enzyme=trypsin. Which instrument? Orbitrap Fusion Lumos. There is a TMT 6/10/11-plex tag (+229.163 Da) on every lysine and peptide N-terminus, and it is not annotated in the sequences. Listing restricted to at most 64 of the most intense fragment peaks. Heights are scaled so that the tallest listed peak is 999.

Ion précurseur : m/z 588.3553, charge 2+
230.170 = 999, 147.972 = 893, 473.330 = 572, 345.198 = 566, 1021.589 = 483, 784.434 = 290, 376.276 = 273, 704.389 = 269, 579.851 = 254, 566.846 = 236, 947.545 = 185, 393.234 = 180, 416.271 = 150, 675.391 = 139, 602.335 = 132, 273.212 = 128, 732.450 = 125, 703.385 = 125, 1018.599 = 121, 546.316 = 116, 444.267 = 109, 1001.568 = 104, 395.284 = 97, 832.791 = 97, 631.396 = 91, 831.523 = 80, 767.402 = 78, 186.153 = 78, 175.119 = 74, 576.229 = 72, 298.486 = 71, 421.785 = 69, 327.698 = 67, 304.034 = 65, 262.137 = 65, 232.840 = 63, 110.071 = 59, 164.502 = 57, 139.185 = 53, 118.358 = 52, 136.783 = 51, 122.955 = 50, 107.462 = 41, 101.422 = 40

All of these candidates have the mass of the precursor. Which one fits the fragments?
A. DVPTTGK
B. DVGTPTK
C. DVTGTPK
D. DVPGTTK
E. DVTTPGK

The answer is C. Matched b and y ions per candidate: 5 for A, 6 for B, 9 for C, 5 for D and 6 for E.

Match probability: 99%
Annotation:
230.170 intact tag
473.330 y2
345.198 b1
376.276 y1
579.851 precursor-NH3^2
416.271 a2
675.391 a5
602.335 b4
732.450 y5
703.385 b5
444.267 b2
631.396 y4
831.523 y6